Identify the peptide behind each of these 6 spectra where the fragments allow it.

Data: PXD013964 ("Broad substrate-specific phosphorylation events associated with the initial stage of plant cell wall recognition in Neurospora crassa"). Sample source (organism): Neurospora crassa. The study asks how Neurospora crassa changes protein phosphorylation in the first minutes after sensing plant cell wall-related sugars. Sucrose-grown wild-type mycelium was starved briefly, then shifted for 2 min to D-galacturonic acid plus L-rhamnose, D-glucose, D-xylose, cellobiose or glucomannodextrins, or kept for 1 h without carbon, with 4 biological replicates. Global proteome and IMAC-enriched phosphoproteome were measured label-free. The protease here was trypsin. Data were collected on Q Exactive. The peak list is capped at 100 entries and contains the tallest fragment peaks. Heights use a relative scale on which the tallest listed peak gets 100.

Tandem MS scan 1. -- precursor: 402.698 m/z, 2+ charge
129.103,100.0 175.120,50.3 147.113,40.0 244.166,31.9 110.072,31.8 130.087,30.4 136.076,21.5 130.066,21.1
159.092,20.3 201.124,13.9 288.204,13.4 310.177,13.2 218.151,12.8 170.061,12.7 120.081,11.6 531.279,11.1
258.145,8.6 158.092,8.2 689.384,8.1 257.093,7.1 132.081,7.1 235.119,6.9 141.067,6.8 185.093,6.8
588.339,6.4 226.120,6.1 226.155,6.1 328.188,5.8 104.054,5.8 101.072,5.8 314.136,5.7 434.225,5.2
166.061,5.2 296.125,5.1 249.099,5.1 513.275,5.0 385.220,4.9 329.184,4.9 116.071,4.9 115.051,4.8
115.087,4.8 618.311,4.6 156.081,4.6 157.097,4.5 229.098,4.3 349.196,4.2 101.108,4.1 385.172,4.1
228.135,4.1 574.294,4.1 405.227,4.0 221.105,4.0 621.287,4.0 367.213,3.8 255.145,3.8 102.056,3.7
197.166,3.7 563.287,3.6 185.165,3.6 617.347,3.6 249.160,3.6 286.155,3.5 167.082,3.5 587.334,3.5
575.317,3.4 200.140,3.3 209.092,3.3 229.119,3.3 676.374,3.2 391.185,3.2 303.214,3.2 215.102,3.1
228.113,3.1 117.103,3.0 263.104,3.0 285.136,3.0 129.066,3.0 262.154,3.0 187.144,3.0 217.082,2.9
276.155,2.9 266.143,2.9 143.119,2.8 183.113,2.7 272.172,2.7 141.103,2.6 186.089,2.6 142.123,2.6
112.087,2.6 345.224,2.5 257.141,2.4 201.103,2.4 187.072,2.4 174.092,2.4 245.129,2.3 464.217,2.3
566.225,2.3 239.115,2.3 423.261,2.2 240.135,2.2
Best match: WSPSEAK - fairly high, 85%
Explained intensity: 33%
Protein: Actin-related protein 2/3 complex subunit (NCU02781, Q7SE13)
Measured neutral mass: 803.381 Da
Peak assignments: 101.108: Imm-K; 102.056: Imm-E; 129.103: y1-H2O; 130.087: y1-NH3; 147.113: y1; 159.092: Imm-W; 200.140: y2-H2O; 201.124: y2-NH3; 218.151: y2; 257.141: y5-H2O²⁺; 266.143: y5²⁺; 329.184: y3-H2O; 434.225: y4; 531.279: y5; 618.311: y6

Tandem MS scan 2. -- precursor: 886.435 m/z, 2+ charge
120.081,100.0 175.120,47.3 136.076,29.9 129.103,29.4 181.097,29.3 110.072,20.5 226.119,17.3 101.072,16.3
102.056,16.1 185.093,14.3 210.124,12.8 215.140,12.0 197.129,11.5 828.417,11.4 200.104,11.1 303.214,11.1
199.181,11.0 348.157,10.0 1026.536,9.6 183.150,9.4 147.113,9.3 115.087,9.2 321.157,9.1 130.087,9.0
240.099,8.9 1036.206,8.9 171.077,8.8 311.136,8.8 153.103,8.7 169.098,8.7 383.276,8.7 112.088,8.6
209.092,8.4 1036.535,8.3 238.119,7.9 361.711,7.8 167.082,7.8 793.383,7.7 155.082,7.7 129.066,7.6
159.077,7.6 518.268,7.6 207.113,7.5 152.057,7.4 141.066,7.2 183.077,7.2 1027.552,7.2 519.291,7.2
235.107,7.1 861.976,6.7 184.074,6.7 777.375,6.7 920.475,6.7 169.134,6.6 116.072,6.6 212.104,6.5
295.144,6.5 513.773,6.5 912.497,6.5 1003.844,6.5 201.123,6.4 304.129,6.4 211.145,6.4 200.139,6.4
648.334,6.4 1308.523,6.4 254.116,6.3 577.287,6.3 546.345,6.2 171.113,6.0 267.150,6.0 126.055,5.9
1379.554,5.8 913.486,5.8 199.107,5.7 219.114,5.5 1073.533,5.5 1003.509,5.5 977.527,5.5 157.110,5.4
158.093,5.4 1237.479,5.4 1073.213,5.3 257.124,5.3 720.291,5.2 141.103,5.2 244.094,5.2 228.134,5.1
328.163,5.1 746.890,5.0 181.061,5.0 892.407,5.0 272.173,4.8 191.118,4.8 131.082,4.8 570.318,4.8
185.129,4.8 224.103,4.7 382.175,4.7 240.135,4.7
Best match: unassigned
Measured neutral mass: 1770.855 Da

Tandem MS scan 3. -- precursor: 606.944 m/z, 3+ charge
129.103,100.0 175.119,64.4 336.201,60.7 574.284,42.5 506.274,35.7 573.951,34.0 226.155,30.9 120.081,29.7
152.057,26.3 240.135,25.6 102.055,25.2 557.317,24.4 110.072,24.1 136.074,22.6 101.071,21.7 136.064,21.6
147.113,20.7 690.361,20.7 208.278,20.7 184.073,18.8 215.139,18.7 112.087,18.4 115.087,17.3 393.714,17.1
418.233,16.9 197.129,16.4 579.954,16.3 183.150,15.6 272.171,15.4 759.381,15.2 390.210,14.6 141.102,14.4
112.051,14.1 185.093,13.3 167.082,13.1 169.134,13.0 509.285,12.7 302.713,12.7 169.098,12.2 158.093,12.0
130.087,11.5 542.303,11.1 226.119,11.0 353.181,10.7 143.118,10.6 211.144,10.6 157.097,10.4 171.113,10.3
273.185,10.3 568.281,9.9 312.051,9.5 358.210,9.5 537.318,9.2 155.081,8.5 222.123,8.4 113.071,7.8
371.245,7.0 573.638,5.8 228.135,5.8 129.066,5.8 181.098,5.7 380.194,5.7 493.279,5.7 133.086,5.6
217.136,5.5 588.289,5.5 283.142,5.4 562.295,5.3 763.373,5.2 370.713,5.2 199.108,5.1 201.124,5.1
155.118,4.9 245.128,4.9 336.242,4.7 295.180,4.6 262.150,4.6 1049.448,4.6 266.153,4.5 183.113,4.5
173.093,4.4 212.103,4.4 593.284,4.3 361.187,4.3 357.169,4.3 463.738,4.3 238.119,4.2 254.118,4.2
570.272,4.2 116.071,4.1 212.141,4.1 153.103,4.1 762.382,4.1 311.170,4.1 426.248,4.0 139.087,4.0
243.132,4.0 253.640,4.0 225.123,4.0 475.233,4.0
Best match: no confident match
Measured neutral mass: 1817.810 Da

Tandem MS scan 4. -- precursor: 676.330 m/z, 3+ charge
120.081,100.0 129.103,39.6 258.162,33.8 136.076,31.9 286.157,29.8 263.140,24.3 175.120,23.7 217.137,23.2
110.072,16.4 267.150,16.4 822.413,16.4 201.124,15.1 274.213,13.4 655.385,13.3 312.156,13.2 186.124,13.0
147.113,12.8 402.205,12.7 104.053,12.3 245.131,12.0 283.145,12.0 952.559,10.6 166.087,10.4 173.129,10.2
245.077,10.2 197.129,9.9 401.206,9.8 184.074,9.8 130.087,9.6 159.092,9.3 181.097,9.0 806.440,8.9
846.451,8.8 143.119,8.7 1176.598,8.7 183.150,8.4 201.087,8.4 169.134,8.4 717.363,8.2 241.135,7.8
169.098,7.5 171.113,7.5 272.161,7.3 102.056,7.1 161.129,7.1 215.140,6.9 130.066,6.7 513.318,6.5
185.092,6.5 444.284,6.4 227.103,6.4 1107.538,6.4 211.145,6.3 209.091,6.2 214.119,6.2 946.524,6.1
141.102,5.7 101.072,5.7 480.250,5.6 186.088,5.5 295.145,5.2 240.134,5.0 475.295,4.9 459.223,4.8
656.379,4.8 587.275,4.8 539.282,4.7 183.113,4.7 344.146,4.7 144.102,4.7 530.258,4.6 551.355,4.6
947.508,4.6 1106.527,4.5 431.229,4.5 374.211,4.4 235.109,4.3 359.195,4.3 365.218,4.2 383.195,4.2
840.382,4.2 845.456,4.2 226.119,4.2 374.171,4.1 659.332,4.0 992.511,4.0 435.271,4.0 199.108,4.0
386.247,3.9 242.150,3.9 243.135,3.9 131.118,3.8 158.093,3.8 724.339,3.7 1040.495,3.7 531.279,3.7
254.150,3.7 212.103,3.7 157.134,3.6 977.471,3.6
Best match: FFNVDEVTETKWENIR - medium, 75%
Measured neutral mass: 2025.968 Da
Peak assignments: 102.056: Imm-E; 120.081: Imm-F; 158.093: y1-NH3; 159.092: Imm-W; 175.120: y1; 267.150: a2; 295.145: b2; 531.279: y4; 717.363: y5; 845.456: y6; 946.524: y7; 1176.598: y9

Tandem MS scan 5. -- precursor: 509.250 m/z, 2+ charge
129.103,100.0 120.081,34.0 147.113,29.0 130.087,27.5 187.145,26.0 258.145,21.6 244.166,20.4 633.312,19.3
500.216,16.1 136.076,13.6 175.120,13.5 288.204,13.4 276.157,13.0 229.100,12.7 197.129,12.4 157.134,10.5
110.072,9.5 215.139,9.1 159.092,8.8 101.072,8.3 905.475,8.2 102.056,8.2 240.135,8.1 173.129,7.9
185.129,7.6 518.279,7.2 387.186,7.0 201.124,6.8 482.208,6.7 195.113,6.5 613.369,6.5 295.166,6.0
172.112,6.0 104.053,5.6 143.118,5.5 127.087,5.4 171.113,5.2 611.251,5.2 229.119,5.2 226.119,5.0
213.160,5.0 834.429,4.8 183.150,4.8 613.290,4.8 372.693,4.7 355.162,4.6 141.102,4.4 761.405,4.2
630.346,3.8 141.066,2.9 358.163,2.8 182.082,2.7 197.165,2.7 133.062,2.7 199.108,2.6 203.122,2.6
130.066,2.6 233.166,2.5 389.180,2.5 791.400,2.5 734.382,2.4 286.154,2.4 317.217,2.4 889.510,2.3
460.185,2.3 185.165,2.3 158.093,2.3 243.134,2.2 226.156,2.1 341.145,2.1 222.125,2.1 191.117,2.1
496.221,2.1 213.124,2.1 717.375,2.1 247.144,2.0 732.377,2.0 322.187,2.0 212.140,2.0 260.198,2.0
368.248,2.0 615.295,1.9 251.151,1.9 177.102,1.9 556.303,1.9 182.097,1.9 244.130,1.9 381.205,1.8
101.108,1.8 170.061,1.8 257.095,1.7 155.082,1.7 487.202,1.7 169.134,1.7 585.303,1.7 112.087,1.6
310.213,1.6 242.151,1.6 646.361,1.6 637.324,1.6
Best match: no peptide assigned
Measured neutral mass: 1016.485 Da

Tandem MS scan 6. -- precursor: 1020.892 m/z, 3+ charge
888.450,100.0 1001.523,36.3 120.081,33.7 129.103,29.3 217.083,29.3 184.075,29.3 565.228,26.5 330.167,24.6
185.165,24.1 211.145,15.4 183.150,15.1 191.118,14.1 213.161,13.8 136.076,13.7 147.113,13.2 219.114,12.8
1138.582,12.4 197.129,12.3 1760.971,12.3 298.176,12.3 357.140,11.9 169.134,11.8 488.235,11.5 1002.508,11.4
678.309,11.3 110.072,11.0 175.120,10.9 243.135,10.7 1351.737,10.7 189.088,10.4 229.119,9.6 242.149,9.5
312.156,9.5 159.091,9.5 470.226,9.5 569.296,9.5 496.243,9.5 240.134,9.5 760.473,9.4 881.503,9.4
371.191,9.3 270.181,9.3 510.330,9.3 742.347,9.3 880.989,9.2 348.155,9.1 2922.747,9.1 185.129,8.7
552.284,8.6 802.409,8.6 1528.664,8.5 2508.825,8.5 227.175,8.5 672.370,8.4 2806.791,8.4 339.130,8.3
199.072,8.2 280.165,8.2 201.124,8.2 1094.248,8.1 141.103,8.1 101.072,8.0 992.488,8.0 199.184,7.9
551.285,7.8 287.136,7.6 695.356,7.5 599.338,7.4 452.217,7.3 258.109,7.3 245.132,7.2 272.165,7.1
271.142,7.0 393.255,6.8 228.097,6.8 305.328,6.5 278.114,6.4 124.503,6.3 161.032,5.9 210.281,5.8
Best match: no peptide assigned
Measured neutral mass: 3059.654 Da